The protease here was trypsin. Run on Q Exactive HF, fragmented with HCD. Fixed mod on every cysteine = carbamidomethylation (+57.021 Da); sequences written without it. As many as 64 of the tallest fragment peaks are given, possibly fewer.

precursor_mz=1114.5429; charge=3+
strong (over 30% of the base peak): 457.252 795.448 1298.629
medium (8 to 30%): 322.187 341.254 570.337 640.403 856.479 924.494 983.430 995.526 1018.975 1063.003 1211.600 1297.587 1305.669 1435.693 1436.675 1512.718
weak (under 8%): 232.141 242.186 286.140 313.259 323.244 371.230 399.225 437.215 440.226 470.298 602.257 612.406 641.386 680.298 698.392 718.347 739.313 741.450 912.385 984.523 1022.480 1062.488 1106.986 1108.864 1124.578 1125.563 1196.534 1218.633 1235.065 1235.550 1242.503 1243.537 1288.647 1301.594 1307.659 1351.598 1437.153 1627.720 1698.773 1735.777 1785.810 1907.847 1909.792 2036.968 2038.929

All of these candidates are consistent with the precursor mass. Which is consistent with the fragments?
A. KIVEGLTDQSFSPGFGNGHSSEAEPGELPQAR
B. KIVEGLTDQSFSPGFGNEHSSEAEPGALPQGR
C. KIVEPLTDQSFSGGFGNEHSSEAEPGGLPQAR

B

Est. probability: 99%
Interpreted peaks:
mz,ion
795.448,y8
457.252,y4
1298.629,y13
1018.975,y20(2+)
995.526,y10
1211.600,y12
570.337,y5
924.494,y9
1305.669,b12
856.479,b8
1435.693,y14
640.403,b6
1436.675,y28(2+)
341.254,b3
470.298,b4
2036.968,y20
1124.578,y11
1108.864,parent-17(3+)
323.244,b3-18
1062.488,y21(2+)
612.406,a6
440.226,y4-17
399.225,internal-IVEG
1218.633,b11
602.257,internal-PGFGNE
286.140,internal-VEG
984.523,b9
741.450,b7
1735.777,y17
1351.598,y26(2+)
371.230,b7(2+)
718.347,y14(2+)
242.186,b2
1235.065,y24-17(2+)
232.141,y2
1022.480,b19(2+)
313.259,a3
698.392,y7
1288.647,b12-17